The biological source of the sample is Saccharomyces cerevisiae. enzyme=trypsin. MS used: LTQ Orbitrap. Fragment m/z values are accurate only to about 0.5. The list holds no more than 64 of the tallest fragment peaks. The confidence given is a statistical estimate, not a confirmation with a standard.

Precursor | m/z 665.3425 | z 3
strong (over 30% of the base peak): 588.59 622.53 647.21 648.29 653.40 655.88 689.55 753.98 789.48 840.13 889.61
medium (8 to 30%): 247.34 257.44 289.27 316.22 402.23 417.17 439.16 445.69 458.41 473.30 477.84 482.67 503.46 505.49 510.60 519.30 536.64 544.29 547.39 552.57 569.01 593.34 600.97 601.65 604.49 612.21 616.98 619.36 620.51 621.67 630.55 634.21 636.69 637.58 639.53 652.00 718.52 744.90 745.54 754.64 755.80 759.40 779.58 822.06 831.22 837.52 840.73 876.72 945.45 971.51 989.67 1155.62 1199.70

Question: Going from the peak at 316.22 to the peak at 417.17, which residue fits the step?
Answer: The peaks are 100.95 apart, matching threonine (T) with residue mass 101.05.

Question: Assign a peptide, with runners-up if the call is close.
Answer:
1. TDVTAETTAVEPHPHNLR[Label:13C(6)] | 99%

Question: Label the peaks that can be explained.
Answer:
y13^2: 753.98
y15^2: 840.13
y16^2: 889.61
y12^2: 689.55
y14^2: 789.48
y10^2: 588.59
b9^2: 445.69
b10-H2O: 971.51
y6: 779.58
b3: 316.22
b7: 718.52
b4: 417.17
b10: 989.67

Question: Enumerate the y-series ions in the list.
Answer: y6, y10, y12, y13, y14, y15 and y16.

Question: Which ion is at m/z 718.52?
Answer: m/z 718.52 is b7: the first 7 residues (TDVTAET), charge 1+.